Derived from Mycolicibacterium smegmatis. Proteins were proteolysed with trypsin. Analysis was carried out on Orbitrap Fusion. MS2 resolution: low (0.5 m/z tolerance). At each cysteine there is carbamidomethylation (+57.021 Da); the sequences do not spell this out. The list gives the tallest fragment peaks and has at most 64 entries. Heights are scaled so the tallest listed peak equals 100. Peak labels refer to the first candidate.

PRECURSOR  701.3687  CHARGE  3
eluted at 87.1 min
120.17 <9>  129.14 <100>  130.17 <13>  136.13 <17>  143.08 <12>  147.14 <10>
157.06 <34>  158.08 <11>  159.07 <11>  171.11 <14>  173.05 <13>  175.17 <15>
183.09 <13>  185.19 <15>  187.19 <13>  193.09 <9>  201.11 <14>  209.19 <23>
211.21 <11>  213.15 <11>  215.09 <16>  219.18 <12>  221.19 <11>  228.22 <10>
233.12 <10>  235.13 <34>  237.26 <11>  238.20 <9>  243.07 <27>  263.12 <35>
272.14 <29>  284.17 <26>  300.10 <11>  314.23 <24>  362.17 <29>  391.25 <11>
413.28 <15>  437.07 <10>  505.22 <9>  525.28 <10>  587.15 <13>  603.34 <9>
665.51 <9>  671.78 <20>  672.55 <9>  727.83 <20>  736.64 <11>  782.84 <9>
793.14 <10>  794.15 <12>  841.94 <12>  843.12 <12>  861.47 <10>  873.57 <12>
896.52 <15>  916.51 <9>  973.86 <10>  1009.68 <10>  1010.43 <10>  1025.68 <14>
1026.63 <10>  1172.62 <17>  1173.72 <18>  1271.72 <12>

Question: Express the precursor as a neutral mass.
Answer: 2101.084 Da, calculated as (m/z − 1.00728) × 3.

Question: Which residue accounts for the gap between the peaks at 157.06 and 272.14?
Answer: A gap of 115.08 fits aspartate (D), residue mass 115.03.

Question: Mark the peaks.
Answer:
- 147.14: y1 +K
- 284.17: y2 +H
- 525.28: y4 +LK
- 263.12: y4^2
- 896.52: y7 +NQE
- 1025.68: y8 +E
- 1172.62: y9 +F
- 587.15: y9^2
- 1271.72: y10 +V
- 671.78: y11^2 +A
- 736.64: y12^2 +E
- 793.14: y13^2 +I
- 973.86: y16^2 +DFV
- 157.06: b2 +GV
- 272.14: b3 +D
- 391.25: a4
- 603.34: a6
- 129.14: a2 or y1-H2O
- 120.17: imm F
- 1026.63: y8 isotope

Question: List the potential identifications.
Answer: GVDFVIEAVFENQELKHK 99%